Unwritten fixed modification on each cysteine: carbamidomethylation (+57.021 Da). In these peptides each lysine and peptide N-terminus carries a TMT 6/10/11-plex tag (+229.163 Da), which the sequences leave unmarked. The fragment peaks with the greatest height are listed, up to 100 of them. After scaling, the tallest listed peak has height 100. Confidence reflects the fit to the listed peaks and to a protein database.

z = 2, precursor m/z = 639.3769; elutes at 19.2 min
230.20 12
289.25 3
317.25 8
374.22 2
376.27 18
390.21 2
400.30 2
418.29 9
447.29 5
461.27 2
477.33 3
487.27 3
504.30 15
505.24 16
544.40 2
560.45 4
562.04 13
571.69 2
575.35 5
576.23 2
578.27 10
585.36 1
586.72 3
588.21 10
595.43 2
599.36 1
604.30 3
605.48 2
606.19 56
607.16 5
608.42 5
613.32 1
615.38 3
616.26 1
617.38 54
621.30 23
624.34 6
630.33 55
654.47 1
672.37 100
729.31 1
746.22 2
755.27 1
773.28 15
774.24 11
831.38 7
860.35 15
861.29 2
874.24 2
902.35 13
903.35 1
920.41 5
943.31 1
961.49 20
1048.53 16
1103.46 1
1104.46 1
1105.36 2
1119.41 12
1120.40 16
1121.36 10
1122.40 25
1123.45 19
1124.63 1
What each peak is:
ion	m/z
y1	376.27
y2	447.29
y3	504.30
y4	575.35
y5	672.37
y6	773.28
y7	860.35
y8	961.49
b1	317.25
b2	418.29
b3	505.24
b4	606.19
b7	831.38
b8	902.35
b4-H2O	588.21
a1	289.25
a2	390.21
a3	477.33
a4	578.27
parent-H2O++	630.33
y4 isotope	576.23
b4 isotope	607.16
y7 isotope	861.29
b8 isotope	903.35
Shortlist:
1. STSTPAGAK: secure
Modifications: only the fixed ones
Molecular formula: C49[13C]8H98N12[15N]2O18
Share of listed intensity explained: 59%
Cleavages seen: 8 of 8
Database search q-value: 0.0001
Protein match: Microtubule-associated tumor suppressor candidate 2 homolog (Mtus2, Q3UHD3)
Residues: 914-922
Taxon: Mus musculus
Measured neutral mass: 1276.739 Da
Order not shown by the fragments: none

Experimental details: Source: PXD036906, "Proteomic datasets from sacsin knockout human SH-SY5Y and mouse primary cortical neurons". Taxon: Mus musculus. Proteolysis: trypsin. How were the ions fragmented? By CID. Fragment m/z values are accurate only to about 0.5.